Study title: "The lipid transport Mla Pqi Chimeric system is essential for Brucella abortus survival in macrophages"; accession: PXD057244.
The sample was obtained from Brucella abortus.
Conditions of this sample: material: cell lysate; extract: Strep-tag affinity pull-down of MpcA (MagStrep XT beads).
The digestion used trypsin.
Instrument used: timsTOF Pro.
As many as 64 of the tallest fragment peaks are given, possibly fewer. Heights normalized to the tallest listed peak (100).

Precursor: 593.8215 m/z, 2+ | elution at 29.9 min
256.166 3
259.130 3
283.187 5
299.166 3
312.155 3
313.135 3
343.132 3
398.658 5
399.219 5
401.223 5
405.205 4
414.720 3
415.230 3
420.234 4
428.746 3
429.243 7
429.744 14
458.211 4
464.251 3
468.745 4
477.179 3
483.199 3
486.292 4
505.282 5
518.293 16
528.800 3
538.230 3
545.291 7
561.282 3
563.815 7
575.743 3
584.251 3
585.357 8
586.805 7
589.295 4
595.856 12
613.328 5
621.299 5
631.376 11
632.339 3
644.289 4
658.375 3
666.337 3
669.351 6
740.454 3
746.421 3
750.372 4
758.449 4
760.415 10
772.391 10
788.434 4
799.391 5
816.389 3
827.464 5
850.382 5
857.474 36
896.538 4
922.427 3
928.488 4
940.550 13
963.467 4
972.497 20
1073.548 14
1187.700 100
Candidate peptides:
#1 LTDPEILETR (prob. 99%)
Calculated monoisotopic mass: 1185.6241 Da; Mass error: +3.6 ppm; Explained intensity: 27%; From protein: Hydantoinase/oxoprolinase family protein (BruAb2_0548, Q578G9); Residues: 1091-1100; Order not shown by the fragments: E8-R10
Interpreted peaks: 405.205 is y3, 518.293 is y4, 631.376 is y5, 760.415 is y6, 857.474 is y7, 429.243 is y7²⁺, 972.497 is y8, 1073.548 is y9, 669.351 is b6, 420.234 is y7-H2O²⁺, 312.155 is b3-H2O